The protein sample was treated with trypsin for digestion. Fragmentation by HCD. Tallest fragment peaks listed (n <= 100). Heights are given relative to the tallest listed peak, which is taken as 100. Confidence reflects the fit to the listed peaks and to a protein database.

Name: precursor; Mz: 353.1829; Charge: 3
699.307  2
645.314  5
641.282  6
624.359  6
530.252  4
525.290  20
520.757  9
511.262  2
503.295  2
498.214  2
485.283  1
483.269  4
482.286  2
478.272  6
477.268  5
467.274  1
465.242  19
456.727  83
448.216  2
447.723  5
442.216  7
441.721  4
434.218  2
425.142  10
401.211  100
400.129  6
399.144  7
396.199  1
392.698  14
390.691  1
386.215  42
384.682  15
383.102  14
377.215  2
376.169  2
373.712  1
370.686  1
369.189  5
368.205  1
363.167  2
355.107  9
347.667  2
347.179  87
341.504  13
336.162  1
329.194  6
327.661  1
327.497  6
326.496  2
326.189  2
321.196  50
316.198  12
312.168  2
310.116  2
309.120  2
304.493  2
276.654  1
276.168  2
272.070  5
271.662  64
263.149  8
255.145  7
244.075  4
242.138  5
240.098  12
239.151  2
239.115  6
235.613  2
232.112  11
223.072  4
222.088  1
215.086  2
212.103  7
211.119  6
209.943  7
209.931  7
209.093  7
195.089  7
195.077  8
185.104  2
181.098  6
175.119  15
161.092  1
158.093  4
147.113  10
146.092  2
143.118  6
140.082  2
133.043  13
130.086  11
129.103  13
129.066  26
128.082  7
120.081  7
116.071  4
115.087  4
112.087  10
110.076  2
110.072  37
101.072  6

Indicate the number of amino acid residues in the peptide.
9 residues.

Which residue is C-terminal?
The residue is arginine (R).

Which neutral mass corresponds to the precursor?
1056.527 Da [(m/z − 1.00728) × 3].

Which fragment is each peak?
{"175.119": "y1 +R", "329.194": "y3 +GP", "386.215": "y4 +G", "271.662": "y5²⁺ +R", "321.196": "y6²⁺ +V", "401.211": "y7²⁺ +C(+57.02)", "465.242": "y8²⁺ +Q", "442.216": "b8²⁺", "158.093": "y1-NH3", "255.145": "y2-NH3", "312.168": "y3-NH3", "368.205": "y4-H2O", "369.189": "y4-NH3", "525.290": "y5-NH3", "263.149": "y5-NH3²⁺", "624.359": "y6-NH3", "392.698": "y7-NH3²⁺", "456.727": "y8-NH3²⁺", "239.115": "b2-H2O", "240.098": "b2-NH3", "399.144": "b3-H2O", "400.129": "b3-NH3", "498.214": "b4-H2O", "327.661": "b5-H2O²⁺", "384.682": "b7-H2O²⁺", "101.072": "a1", "347.179": "precursor-H2O³⁺", "212.103": "GGP internal", "112.087": "immonium R-NH3", "133.043": "immonium C(cam)"}

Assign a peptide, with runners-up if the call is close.
QQC(+57.02)VRGGPR
Match confidence: firm, 99%

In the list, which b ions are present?
b8.